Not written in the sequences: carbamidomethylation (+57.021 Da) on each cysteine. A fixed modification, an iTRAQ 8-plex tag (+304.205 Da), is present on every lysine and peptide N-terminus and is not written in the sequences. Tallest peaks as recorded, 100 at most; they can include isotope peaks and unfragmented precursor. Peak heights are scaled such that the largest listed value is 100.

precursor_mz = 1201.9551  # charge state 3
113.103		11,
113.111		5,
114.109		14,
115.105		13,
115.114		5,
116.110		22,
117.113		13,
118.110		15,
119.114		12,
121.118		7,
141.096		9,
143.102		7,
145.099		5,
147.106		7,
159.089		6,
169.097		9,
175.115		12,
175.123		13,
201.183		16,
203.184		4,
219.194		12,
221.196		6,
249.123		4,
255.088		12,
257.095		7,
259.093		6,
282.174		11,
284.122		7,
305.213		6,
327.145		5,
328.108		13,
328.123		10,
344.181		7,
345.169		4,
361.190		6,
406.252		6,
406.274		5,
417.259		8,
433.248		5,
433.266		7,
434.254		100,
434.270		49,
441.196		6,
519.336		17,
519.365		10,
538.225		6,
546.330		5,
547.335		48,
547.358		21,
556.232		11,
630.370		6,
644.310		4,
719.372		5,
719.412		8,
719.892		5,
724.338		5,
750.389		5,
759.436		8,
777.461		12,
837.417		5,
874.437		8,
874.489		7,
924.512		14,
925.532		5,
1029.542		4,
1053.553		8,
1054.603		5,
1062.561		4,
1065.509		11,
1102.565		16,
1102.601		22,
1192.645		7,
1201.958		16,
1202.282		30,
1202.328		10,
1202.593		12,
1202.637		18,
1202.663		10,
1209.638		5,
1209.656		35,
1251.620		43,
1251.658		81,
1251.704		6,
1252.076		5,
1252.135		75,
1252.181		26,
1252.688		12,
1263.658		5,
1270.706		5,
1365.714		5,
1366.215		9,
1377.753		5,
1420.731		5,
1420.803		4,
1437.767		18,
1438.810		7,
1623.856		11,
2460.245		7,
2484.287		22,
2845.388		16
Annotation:
113.103  reporter ion
113.111  reporter ion
114.109  reporter ion
115.105  reporter ion
115.114  reporter ion
116.110  reporter ion
117.113  reporter ion
118.110  reporter ion
119.114  reporter ion
121.118  reporter ion
159.089  W immonium
305.213  intact tag
434.254  b1
441.196  internal IPDD
519.336  a2
547.335  b2
630.370  y5
719.372  y11++
874.437  b5
924.512  y7
1053.553  y8
1102.565  b7
1192.645  y9-NH3
1209.656  y9
1251.620  y21++
1365.714  b10-H2O
1420.731  y11-NH3
1437.767  y11
1623.856  y13
2484.287  y21-H2O
2845.388  y24
Leading candidate: EIPDDLDPALYGFTEADLDREFFLGVWR
Assignment confidence: 0.90
Formula: C160[13C]7H243N38[15N]O50
Calculated monoisotopic mass: 3602.7876 Da
Precursor error: +15.5 ppm
Intensity explained: 40%
Cleavages seen: 11 of 27
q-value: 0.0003
Protein's organism: Arachis hypogaea
Measured neutral mass: 3602.843 Da
Order not fixed by the main ion series: P3-D4, L6-D7, P8-E15, A16-D17, L18-D19, L24-R28

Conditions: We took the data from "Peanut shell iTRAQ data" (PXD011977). The sample was taken from Arachis hypogaea. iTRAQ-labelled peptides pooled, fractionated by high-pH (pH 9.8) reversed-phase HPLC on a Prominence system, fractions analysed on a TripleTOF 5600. Sample conditions: run type: fraction series; material: shell; extract: high-pH reversed-phase peptide fraction; itraq channels: mixed treatment conditions. The protease here was trypsin. Recorded on TripleTOF 5600.